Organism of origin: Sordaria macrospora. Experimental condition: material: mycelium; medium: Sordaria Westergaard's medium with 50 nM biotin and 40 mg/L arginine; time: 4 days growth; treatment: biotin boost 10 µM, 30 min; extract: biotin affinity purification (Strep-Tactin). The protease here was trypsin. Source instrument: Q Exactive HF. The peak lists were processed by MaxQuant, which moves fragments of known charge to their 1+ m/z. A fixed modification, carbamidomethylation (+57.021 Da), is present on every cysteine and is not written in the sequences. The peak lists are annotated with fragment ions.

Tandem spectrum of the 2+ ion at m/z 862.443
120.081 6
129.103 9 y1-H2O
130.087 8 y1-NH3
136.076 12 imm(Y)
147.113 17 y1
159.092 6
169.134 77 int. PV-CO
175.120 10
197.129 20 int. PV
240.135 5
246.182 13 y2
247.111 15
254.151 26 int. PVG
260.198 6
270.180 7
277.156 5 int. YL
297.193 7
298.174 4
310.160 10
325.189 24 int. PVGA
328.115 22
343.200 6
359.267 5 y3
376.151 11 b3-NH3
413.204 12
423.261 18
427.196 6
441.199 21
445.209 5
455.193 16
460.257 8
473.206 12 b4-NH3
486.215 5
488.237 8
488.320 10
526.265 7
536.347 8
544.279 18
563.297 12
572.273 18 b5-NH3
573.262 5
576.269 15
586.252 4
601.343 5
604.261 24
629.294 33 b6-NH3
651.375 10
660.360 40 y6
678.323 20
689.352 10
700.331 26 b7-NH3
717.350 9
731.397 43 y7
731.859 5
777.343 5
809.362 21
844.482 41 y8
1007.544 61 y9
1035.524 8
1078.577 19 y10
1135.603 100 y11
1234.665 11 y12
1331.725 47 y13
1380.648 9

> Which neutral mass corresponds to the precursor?
1722.871 Da, calculated as (m/z − 1.00728) × 2.

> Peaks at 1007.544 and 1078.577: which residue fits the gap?
Spacing 71.033 -> alanine (A), residue mass 71.037.

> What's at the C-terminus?
Lysine, written K.

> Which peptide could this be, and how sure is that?
QYTPVGAYLAGDEIVK
Confidence: 99%
Competing matches: none in contention

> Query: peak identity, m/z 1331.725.
Ion y13 is the peak at m/z 1331.725: the last 13 residues (PVGAYLAGDEIVK), charge 1+.

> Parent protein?
Pyruvate carboxylase (SMACR_05967, A0A8S8ZUM7), residues 76 to 91.